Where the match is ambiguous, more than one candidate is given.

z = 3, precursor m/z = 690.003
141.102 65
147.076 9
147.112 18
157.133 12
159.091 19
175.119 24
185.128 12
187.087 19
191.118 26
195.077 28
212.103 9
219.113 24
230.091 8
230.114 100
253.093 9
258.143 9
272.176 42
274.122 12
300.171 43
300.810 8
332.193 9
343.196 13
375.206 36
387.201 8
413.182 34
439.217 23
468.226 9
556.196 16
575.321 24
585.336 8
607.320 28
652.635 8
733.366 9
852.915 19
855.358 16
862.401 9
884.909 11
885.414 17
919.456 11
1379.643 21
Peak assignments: 175.119 is y1+ | 585.336 is y5+ | 607.320 is y10++ | 733.366 is y12++ | 884.909 is y15++ | 300.171 is b2+ | 387.201 is b3+ | 855.358 is b7+ | 575.321 is y10-CH4SO++ | 852.915 is y15-CH4SO++ | 272.176 is a2+ | 159.091 is imm W | 885.414 is y15++ iso1
Rank 1: LWSTDHDPEM[Oxidation]VRPALER [90%]
Modifications: oxidation on M10
Share of listed intensity explained: 32%
Cleavages seen: 6 of 16
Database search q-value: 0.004
Organism: Rattus norvegicus
Order not shown by the fragments: L1-W2, T4-D5, H6-D7, P8-R12, P13-E16

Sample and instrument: The sample was sourced from Rattus norvegicus. Sample conditions: strain: Sprague-Dawley; material: liver; treatment: none (standard diet alone); dose: 0 mg/kg body weight; medium: standard diet; time: 12 weeks. Enzymatic digestion was performed using trypsin. The spectra come from Q Exactive, and fragmentation was by HCD.